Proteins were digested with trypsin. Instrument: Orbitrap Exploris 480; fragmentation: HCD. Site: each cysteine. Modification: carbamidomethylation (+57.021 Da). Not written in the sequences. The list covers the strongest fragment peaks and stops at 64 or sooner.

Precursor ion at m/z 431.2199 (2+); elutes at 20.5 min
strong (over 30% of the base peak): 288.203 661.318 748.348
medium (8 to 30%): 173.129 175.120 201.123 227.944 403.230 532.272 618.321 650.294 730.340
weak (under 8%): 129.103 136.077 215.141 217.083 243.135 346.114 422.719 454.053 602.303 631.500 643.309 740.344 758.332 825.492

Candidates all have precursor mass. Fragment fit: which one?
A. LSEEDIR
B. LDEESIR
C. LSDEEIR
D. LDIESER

Best fit: A
Matched b and y ions: 7 for A, 3 for B, 5 for C and 2 for D.

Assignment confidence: secure
Peak identities: 748.348 y6, 288.203 y2, 661.318 y5, 173.129 a2, 532.272 y4, 175.120 y1, 403.230 y3, 730.340 y6-H2O, 201.123 b2, 217.083 int. SE, 643.309 y5-H2O